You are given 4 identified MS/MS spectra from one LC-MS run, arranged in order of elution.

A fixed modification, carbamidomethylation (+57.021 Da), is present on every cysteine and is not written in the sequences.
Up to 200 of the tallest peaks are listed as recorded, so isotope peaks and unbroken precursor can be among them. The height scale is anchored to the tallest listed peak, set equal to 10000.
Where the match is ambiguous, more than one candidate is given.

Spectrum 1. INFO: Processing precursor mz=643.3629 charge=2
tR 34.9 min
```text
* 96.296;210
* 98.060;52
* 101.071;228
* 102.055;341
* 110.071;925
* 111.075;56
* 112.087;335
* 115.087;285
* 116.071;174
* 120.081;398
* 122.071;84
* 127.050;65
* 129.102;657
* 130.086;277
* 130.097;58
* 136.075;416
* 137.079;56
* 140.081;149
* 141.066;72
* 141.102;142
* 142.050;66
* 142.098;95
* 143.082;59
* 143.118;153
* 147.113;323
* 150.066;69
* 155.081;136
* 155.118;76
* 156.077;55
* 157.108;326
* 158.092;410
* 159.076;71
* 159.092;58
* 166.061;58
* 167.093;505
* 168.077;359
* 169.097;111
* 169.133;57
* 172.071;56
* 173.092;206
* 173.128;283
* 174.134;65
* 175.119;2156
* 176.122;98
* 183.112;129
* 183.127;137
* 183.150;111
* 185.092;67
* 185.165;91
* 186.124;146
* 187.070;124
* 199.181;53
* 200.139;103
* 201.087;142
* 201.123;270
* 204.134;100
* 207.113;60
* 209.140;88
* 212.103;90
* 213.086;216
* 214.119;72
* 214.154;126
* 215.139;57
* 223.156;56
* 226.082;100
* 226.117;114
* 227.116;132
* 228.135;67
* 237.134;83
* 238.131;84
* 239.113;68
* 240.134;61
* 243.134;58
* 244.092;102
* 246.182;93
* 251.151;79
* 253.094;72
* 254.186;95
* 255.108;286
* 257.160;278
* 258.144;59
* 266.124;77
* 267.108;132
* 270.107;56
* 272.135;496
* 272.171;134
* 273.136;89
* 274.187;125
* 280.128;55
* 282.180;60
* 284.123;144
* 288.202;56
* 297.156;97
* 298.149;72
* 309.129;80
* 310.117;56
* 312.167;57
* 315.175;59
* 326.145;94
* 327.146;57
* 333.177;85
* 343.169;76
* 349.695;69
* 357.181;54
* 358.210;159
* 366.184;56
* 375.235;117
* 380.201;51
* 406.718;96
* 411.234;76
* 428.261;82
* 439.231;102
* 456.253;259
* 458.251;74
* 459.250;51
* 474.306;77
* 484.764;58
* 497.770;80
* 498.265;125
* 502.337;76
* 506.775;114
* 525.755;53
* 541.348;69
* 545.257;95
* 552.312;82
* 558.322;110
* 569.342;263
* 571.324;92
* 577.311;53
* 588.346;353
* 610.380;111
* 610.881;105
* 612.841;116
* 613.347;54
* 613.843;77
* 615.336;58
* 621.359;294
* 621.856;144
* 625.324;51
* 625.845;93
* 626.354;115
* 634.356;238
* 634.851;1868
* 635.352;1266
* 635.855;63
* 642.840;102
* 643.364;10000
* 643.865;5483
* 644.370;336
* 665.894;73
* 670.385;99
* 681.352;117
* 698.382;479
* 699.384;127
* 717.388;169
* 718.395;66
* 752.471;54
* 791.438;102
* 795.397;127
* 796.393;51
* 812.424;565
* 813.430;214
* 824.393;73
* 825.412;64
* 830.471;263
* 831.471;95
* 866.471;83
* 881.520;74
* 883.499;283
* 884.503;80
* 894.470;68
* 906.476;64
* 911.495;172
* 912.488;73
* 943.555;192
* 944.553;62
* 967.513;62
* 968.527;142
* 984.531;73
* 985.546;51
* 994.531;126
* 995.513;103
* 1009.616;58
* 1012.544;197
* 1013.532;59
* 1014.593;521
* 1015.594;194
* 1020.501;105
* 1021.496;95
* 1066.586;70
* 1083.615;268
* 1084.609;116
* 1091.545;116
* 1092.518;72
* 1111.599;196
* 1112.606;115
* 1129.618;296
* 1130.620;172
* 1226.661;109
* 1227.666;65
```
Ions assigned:
* 175.12 = y1
* 274.19 = y2
* 375.24 = y3
* 474.31 = y4
* 588.35 = y5
* 717.39 = y6
* 830.47 = y7
* 943.56 = y8
* 1014.59 = y9
* 1129.62 = y10
* 272.14 = b2
* 343.17 = b3
* 456.25 = b4
* 569.34 = b5
* 698.38 = b6
* 349.70 = b6^2
* 812.42 = b7
* 406.72 = b7^2
* 911.50 = b8
* 1012.54 = b9
* 506.78 = b9^2
* 1111.60 = b10
* 157.11 = y1-18
* 158.09 = y1-17
* 257.16 = y2-17
* 358.21 = y3-17
* 571.32 = y5-17
* 255.11 = b2-17
* 326.15 = b3-17
* 439.23 = b4-17
* 552.31 = b5-17
* 681.35 = b6-17
* 795.40 = b7-17
* 894.47 = b8-17
* 994.53 = b9-18
* 995.51 = b9-17
* 497.77 = b9-18^2
* 498.27 = b9-17^2
* 315.18 = a3
* 428.26 = a4
* 541.35 = a5
* 670.39 = a6
* 883.50 = a8
* 1083.62 = a10
* 634.36 = prec-18^2
* 634.85 = prec-17^2
* 643.36 = prec^2
* 159.08 = internal DA-28
* 173.13 = internal VT-28
* 183.11 = internal VT-18
* 186.12 = internal NV-28
* 187.07 = internal DA
* 201.12 = internal VT
* 214.12 = internal NV
* 215.14 = internal LE-28
* 226.08 = internal EN-18
* 243.13 = internal LE
* 244.09 = internal EN
* 102.06 = imm(E)
* 112.09 = imm(R-17)
* 176.12 = y1 13C
* 273.14 = b2 13C
* 635.35 = prec-17^2 13C
* 635.86 = prec-17^2 13C2
* 643.87 = prec^2 13C
* 644.37 = prec^2 13C2
* 699.38 = b6 13C
* 718.40 = y6 13C
* 813.43 = b7 13C
* 831.47 = y7 13C
* 884.50 = a8 13C
* 944.55 = y8 13C
* 1015.59 = y9 13C
* 1084.61 = a10 13C
* 1112.61 = b10 13C
* 1130.62 = y10 13C
Possible identities:
1) RDALLENVTVR, probability 99%
Precursor mass error: -2.9 ppm
Protein's organism: Escherichia coli

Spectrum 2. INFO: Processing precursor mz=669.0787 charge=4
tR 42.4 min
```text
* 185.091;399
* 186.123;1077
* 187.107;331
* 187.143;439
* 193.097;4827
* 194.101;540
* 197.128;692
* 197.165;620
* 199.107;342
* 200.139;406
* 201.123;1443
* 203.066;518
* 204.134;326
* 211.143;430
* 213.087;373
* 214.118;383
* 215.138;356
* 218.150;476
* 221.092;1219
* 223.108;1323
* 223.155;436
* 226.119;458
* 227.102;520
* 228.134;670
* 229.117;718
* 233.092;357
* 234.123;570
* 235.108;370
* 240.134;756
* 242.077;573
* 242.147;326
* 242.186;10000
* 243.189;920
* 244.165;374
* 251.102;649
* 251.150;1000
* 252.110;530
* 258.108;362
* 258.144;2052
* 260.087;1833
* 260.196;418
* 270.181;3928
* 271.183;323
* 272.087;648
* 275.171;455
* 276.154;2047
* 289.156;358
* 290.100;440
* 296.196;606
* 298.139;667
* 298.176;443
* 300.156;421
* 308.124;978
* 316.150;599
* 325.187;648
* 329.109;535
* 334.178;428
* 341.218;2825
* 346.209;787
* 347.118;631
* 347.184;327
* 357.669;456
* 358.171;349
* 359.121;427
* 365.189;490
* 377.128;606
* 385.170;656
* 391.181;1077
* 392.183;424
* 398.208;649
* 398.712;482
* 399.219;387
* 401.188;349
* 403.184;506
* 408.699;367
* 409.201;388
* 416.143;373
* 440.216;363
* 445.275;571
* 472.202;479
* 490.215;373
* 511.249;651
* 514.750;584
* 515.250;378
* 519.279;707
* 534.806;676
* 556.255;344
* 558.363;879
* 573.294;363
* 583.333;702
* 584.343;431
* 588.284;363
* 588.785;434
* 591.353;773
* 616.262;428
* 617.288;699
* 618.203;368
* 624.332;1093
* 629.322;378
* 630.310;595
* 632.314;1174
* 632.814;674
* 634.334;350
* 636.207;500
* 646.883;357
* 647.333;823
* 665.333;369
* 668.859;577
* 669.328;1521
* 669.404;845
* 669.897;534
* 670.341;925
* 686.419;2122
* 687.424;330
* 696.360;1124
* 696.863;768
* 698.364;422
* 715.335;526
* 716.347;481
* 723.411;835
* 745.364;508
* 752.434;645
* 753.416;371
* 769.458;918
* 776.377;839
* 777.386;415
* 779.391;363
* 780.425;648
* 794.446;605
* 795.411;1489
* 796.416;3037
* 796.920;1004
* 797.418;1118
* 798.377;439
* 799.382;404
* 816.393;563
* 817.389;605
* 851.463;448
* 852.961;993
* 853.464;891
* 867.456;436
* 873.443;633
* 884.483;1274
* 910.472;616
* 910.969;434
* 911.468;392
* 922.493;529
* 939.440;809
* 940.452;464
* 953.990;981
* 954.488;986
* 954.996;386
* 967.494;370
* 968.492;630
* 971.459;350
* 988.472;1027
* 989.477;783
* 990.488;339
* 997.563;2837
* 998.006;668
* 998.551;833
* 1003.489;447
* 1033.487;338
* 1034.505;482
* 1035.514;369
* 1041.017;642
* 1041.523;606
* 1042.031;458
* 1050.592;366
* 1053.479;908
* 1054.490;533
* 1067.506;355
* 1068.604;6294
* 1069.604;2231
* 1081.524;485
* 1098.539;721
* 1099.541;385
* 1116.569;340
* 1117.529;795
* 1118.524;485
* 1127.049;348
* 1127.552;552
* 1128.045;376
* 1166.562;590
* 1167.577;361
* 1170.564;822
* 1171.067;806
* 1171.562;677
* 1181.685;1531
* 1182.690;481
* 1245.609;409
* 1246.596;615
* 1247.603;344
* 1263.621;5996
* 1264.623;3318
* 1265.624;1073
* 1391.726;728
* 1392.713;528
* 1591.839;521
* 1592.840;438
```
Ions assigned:
* 276.15 = y2
* 391.18 = y3
* 519.28 = y4
* 647.33 = y5
* 776.38 = y6
* 939.44 = y7
* 1053.48 = y8
* 1166.56 = y9
* 1263.62 = y10
* 632.31 = y10^2
* 1391.73 = y11
* 696.36 = y11^2
* 1591.84 = y13
* 796.42 = y13^2
* 852.96 = y14^2
* 910.47 = y15^2
* 953.99 = y16^2
* 665.33 = y17^3
* 1041.02 = y18^2
* 1098.54 = y19^2
* 1127.05 = y20^2
* 1170.56 = y21^2
* 334.18 = b3
* 258.14 = y2-18
* 629.32 = y5-18
* 630.31 = y5-17
* 1245.61 = y10-18
* 1246.60 = y10-17
* 745.36 = b15-18^2
* 242.08 = internal SGD-18
* 260.09 = internal SGD
* 272.09 = internal DSS-18
* 290.10 = internal DSS
* 298.14 = internal SDI-18
* 308.12 = internal GYS
* 316.15 = internal SDI
* 325.19 = internal PLN
* 347.12 = internal SGDS
* 377.13 = internal DSSS
* 403.18 = internal SSDI
* 617.29 = internal PLNYE
* 392.18 = y3 13C
* 632.81 = y10^2 13C
* 696.86 = y11^2 13C
* 777.39 = y6 13C
* 796.92 = y13^2 13C
* 797.42 = y13^2 13C2
* 853.46 = y14^2 13C
* 910.97 = y15^2 13C
* 911.47 = y15^2 13C2
* 940.45 = y7 13C
* 954.49 = y16^2 13C
* 955.00 = y16^2 13C2
* 1041.52 = y18^2 13C
* 1042.03 = y18^2 13C2
* 1054.49 = y8 13C
* 1127.55 = y20^2 13C
* 1128.05 = y20^2 13C2
* 1171.07 = y21^2 13C
* 1171.56 = y21^2 13C2
* 1247.60 = y10-17 13C
* 1264.62 = y10 13C
* 1265.62 = y10 13C2
* 1592.84 = y13 13C
Possible identities:
1) IGYSGDSSSDISLKPLNYEQKDEK, probability 99%
Precursor mass error: +1.5 ppm
Protein's organism: Escherichia coli

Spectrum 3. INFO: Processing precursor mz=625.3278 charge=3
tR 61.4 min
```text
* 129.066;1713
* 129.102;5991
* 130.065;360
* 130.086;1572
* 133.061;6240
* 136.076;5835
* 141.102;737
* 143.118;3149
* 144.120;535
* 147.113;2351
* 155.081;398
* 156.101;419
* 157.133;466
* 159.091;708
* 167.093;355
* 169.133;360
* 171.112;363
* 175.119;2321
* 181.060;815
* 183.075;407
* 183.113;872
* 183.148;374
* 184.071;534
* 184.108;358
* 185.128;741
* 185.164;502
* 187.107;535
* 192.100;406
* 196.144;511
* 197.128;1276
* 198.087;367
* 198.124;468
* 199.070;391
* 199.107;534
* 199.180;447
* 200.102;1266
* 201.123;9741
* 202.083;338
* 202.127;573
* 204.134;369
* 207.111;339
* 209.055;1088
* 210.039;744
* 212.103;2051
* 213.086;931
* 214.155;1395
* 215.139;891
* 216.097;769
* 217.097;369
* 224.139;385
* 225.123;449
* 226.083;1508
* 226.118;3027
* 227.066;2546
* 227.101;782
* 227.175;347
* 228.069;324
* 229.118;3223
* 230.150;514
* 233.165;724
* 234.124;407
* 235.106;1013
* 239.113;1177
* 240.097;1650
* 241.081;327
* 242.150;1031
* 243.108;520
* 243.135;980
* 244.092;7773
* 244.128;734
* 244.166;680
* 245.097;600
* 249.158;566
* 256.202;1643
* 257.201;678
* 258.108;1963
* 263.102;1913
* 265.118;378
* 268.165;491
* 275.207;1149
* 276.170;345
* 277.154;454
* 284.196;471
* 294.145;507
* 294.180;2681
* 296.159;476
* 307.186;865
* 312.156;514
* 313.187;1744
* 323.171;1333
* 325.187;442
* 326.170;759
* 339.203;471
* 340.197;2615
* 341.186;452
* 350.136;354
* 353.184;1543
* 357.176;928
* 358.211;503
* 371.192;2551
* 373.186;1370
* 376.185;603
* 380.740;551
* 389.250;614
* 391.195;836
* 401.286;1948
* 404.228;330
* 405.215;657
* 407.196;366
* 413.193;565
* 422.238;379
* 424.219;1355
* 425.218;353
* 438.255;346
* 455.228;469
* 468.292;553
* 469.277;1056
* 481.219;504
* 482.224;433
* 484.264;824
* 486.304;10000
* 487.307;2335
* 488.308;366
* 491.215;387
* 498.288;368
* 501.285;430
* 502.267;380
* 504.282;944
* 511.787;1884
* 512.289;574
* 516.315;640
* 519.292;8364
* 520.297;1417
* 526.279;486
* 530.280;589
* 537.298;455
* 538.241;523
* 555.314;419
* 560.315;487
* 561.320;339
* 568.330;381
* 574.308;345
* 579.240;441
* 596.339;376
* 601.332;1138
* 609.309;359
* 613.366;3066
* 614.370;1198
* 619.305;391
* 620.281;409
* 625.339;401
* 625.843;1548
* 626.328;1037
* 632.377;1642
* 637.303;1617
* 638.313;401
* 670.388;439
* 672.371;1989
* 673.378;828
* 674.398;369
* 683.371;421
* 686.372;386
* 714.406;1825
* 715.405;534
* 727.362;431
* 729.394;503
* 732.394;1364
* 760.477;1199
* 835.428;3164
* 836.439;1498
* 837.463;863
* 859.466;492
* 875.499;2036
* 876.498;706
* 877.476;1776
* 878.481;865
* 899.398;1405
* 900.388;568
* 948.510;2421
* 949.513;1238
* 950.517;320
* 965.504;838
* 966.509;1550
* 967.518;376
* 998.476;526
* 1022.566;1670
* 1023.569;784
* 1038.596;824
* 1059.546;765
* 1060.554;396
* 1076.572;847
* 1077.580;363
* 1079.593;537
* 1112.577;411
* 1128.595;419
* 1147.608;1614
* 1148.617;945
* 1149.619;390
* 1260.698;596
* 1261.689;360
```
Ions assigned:
* 147.11 = y1
* 275.21 = y2
* 389.25 = y3
* 486.30 = y4
* 601.33 = y5
* 672.37 = y6
* 835.43 = y7
* 948.51 = y8
* 1076.57 = y9
* 1147.61 = y10
* 574.31 = y10^2
* 1260.70 = y11
* 244.09 = b2
* 357.18 = b3
* 727.36 = b6
* 129.10 = y1-18
* 130.09 = y1-17
* 468.29 = y4-18
* 469.28 = y4-17
* 1059.55 = y9-17
* 530.28 = y9-17^2
* 686.37 = y12-17^2
* 226.08 = b2-18
* 227.07 = b2-17
* 216.10 = a2
* 313.19 = internal QLA
* 340.20 = internal PNK
* 350.14 = internal YAD
* 353.18 = internal QLE-18
* 371.19 = internal QLE
* 405.22 = internal QLY
* 455.23 = internal DPNK
* 136.08 = imm(Y)
* 228.07 = b2-17 13C
* 245.10 = b2 13C
* 487.31 = y4 13C
* 488.31 = y4 13C2
* 673.38 = y6 13C
* 836.44 = y7 13C
* 949.51 = y8 13C
* 950.52 = y8 13C2
* 1060.55 = y9-17 13C
* 1077.58 = y9 13C
* 1148.62 = y10 13C
* 1149.62 = y10 13C2
Possible identities:
1) DQLEQLAQLYADPNKK, probability 99%
Precursor mass error: +1.8 ppm
Protein's organism: Escherichia coli

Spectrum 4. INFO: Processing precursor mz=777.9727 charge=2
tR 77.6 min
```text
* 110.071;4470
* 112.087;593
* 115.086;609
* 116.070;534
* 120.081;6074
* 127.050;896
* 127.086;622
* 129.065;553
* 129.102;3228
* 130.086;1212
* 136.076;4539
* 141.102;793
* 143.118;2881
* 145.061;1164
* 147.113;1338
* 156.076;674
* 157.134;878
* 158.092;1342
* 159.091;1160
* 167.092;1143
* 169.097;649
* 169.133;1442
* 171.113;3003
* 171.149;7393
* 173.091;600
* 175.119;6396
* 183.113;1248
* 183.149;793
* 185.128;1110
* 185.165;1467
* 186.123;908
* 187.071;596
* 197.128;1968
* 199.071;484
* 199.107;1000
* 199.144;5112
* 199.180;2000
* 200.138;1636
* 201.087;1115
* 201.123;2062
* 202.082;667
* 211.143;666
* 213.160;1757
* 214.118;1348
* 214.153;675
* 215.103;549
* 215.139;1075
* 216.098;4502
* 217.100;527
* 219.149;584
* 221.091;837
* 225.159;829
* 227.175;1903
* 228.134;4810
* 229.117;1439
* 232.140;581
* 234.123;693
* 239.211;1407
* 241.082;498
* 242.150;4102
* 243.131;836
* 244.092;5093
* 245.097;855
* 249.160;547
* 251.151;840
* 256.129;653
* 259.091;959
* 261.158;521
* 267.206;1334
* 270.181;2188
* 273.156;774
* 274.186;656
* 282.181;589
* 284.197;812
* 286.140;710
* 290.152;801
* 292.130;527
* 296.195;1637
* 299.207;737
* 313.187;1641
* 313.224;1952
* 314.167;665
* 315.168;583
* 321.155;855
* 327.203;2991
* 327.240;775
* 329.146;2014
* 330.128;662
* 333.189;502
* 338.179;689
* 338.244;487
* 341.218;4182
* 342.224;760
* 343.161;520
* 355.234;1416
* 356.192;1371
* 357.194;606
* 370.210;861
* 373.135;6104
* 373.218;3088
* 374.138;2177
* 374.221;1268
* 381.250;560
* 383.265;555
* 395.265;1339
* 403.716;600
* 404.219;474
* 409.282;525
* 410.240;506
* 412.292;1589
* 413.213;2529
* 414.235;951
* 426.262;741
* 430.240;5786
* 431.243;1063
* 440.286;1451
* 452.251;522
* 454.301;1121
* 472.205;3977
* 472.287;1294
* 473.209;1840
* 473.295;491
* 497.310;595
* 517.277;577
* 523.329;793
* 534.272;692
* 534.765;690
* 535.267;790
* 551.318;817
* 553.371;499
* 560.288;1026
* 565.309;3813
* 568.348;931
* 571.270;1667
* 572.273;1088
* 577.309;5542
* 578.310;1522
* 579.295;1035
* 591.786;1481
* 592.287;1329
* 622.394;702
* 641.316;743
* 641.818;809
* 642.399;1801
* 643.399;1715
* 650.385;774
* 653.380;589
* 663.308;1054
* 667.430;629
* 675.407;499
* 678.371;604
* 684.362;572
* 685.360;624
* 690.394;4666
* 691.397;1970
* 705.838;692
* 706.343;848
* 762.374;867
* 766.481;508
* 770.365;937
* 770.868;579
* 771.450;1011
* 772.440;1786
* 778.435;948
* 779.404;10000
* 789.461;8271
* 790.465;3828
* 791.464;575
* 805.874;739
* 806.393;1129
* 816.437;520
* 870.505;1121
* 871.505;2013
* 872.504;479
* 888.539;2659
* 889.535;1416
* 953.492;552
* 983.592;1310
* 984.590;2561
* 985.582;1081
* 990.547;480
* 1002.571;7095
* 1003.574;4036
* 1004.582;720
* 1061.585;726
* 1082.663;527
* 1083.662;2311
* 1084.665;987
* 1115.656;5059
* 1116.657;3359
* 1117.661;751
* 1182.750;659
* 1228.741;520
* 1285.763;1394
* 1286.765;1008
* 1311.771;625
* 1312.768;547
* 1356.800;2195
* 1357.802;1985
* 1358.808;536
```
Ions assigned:
* 175.12 = y1
* 232.14 = y2
* 333.19 = y3
* 430.24 = y4
* 577.31 = y5
* 690.39 = y6
* 789.46 = y7
* 1002.57 = y9
* 1115.66 = y10
* 1228.74 = y11
* 1285.76 = y12
* 1356.80 = y13
* 199.14 = b2
* 270.18 = b3
* 327.20 = b4
* 440.29 = b5
* 553.37 = b6
* 766.48 = b8
* 158.09 = y1-17
* 413.21 = y4-17
* 771.45 = y7-18
* 772.44 = y7-17
* 871.51 = y8-17
* 650.39 = b7-17
* 171.15 = a2
* 299.21 = a4
* 412.29 = a5
* 228.13 = internal VAG
* 242.15 = internal AGL
* 256.13 = internal PTG
* 284.20 = internal GLL
* 313.19 = internal NVV
* 341.22 = internal LLN
* 355.23 = internal AGLL
* 112.09 = imm(R-17)
* 120.08 = imm(F)
* 342.22 = internal LLN 13C
* 431.24 = y4 13C
* 578.31 = y5 13C
* 691.40 = y6 13C
* 790.47 = y7 13C
* 791.46 = y7 13C2
* 872.50 = y8-17 13C
* 1003.57 = y9 13C
* 1004.58 = y9 13C2
* 1116.66 = y10 13C
* 1117.66 = y10 13C2
* 1286.77 = y12 13C
* 1357.80 = y13 13C
* 1358.81 = y13 13C2
Possible identities:
1) VVAGLLNVVIFPTGR, probability 99%
Precursor mass error: +1.0 ppm
Protein's organism: Escherichia coli

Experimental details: The sample is from Escherichia coli. The digestion used trypsin. How were the spectra acquired? On Q Exactive, using HCD.